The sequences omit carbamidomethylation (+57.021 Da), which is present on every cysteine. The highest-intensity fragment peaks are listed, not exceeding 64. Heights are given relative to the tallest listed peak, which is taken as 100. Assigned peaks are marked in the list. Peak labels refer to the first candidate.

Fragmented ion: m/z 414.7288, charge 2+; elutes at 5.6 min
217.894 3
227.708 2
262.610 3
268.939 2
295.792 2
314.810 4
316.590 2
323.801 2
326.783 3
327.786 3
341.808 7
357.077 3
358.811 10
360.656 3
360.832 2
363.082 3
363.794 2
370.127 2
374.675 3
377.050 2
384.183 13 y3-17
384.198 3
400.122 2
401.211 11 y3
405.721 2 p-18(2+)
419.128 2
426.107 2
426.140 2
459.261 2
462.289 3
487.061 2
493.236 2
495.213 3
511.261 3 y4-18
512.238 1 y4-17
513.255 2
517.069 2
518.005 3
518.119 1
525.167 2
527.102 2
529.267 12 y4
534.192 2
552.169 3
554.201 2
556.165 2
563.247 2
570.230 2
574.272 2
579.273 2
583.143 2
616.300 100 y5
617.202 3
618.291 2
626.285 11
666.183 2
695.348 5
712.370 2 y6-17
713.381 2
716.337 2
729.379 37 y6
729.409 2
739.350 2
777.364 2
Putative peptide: VLSQPER (95%)
Mods: none
Calculated monoisotopic mass: 827.4501 Da
Precursor error: -8.5 ppm
Intensity explained: 55%
From protein: NACHT, LRR and PYD domains-containing protein 5 (NLRP5, Q647I9)
Taxon: Bos taurus
Precursor neutral mass: 827.443 Da
Order taken from the database: P5-R7

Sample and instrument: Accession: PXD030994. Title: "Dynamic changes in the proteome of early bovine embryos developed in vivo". The biological source of the sample is Bos taurus. Embryo pools lysed, reduced, alkylated and Trypsin/LysC digested with PreOmics iST kit; one embryo-equivalent (~300 ng) on Aurora C18 nanoLC column, 120 min gradient, timsTOF Pro DDA-PASEF; spectral counting quantification. Experimental condition: strain: Holstein (donor dams); material: pooled embryos; setting: developed in vivo; time: blastocyst. The protease here was trypsin. The spectra were recorded on timsTOF Pro.